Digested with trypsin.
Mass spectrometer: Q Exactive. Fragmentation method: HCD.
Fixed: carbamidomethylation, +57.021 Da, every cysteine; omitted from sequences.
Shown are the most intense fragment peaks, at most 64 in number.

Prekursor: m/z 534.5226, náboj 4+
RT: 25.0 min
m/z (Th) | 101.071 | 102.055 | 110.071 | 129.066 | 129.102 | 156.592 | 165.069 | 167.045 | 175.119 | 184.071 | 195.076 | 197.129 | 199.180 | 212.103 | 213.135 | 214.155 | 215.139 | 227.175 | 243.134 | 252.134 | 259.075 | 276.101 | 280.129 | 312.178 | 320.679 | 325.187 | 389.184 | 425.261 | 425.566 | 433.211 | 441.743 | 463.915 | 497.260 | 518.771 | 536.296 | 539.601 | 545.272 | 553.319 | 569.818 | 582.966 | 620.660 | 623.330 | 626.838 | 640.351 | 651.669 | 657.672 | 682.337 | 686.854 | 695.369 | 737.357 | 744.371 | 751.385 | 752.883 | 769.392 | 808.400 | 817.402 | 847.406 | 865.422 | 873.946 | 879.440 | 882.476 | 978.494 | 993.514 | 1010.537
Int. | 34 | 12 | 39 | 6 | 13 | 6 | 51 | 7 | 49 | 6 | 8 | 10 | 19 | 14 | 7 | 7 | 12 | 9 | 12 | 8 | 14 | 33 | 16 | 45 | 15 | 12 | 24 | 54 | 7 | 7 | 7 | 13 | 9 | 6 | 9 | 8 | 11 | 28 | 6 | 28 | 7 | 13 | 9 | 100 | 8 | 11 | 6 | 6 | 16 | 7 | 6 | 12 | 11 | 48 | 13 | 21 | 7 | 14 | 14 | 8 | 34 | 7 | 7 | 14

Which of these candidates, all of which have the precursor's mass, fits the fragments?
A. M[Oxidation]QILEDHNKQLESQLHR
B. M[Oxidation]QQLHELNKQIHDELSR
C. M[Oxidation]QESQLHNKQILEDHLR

Select A (M[Oxidation]QILEDHNKQLESQLHR).

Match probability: 99%
Peak assignments: 101.071 is imm(Q) | 102.055 is imm(E) | 110.071 is imm(H) | 156.592 is y2^2 | 175.119 is y1 | 199.180 is internal-IL-CO | 212.103 is b2-CH4SO | 213.135 is y3^2 | 215.139 is internal-LE-CO | 227.175 is internal-IL | 243.134 is internal-LE | 259.075 is b2-NH3 | 276.101 is b2 | 312.178 is y2 | 320.679 is y5^2 | 325.187 is b3-CH4SO | 389.184 is b3 | 425.261 is y3 | 441.743 is y7^2 | 463.915 is y11^3 | 497.260 is y8-NH3^2 | 536.296 is y4-NH3 | 545.272 is y13^3 | 553.319 is y4 | 569.818 is y9^2 | 582.966 is y14^3 | 620.660 is y15^3 | 623.330 is y5-NH3 | 626.838 is y10^2 | 640.351 is y5 | 682.337 is b6-CH4SO | 686.854 is y11-NH3^2 | 695.369 is y11^2 | 744.371 is y12-NH3^2 | 751.385 is y6-H2O | 752.883 is y12^2 | 769.392 is y6 | 808.400 is y13-H2O^2 | 817.402 is y13^2 | 873.946 is y14^2 | 882.476 is y7 | 993.514 is y8-NH3 | 1010.537 is y8